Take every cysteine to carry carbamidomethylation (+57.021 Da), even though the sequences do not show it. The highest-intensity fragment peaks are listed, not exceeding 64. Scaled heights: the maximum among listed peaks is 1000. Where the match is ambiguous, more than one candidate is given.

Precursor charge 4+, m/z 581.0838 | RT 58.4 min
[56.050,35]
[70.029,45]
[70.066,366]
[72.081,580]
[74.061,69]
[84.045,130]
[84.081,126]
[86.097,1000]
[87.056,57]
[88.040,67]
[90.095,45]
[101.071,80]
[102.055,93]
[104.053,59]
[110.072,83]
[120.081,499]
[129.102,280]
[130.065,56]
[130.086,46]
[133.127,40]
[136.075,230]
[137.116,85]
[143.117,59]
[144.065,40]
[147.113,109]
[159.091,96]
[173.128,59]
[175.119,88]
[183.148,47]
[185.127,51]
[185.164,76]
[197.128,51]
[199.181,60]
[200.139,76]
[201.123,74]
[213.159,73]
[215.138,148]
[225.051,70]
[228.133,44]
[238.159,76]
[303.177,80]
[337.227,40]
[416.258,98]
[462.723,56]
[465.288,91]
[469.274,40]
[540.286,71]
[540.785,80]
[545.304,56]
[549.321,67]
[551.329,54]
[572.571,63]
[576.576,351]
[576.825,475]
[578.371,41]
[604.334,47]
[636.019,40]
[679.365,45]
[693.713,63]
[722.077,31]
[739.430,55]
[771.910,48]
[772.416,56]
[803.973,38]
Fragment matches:
y1: 175.119
y2: 303.177
y3: 416.258
y4: 545.304
y12^2+: 771.910
b12^2+: 739.430
b16^3+: 636.019
b5-H2O: 551.329
a1: 102.055
a2: 215.138
p-H2O^4+: 576.576
p-NH3^4+: 576.825
imm P: 70.066
imm E-H2O: 84.045
imm K-NH3: 84.081
imm L/I: 86.097
imm N: 87.056
imm Q: 101.071
imm W: 159.091
y12^2+ 13C: 772.416
Rank 1: ELIRGPIWLRGWKGNELQR, probability 90%
Mods: none
Elemental formula: C106H169N33O26
Monoisotopic mass: 2320.2917 Da
Precursor mass error: +6.2 ppm
Bond coverage: 6 of 18
Source protein: Large ribosomal subunit protein mL51 (MRPL51, Q4U2R6)
Taxon: Homo sapiens
Neutral mass: 2320.306 Da

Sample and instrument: The sample under study is from Homo sapiens. Experimental condition: strain: U2OS; material: cells; method: SILAC labelling, Q Exactive. The peptides come from proteins digested with trypsin. Ion dissociation was performed by HCD.